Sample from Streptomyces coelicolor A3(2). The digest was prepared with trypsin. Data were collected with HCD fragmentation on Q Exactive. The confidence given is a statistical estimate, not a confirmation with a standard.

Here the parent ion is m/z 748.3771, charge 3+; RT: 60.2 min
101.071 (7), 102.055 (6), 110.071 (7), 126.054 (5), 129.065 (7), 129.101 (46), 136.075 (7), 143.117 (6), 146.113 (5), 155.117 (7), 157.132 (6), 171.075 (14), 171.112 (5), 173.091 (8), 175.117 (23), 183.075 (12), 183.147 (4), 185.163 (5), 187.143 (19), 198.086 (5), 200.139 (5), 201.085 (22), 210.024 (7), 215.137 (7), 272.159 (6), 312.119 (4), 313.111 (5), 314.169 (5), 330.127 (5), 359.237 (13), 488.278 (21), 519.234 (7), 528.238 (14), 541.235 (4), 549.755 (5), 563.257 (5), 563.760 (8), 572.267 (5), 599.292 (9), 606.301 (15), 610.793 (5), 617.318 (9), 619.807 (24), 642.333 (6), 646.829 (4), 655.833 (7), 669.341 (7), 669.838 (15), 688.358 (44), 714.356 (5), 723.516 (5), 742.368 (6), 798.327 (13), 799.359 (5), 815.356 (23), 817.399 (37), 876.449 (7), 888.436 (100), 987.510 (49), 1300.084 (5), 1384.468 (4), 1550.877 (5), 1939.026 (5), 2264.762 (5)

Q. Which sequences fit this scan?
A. QSDEARGAKEALVAEAEELAR [99%]

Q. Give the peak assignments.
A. y1 +R = 175.117, y3 +LA = 359.237, y4 +E = 488.278, y5 +E = 617.318, y6 +A = 688.358, y7 +E = 817.399, y8 +A = 888.436, y9 +V = 987.510, b8 = 815.356, b11²⁺ +KEA = 572.267, b2-H2O = 198.086, b3-H2O = 313.111, b8-NH3 = 798.327, b10-NH3²⁺ = 528.238, b11-H2O²⁺ = 563.257, b11-NH3²⁺ = 563.760, b12-H2O²⁺ = 619.807, b13-H2O²⁺ = 669.341, a1 = 101.071, prec-H2O³⁺ = 742.368, internal GA = 129.065, internal VA-CO = 143.117, internal VA = 171.112, internal EA-CO = 173.091, internal EA-H2O = 183.075, internal AK = 200.139, internal EA = 201.085, internal EAE-H2O = 312.119, internal EAL = 314.169, internal EAE = 330.127, immonium E = 102.055

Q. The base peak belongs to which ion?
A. The ion y8 accounts for m/z 888.436: the last 8 residues (AEAEELAR), charge 1+.

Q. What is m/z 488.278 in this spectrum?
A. m/z 488.278 is due to y4, that is, the last 4 residues (ELAR), charge 1+.

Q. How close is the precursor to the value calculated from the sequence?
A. The theoretical m/z is 748.3803, which gives an error of -4.2 ppm.

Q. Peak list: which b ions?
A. b8 and b11.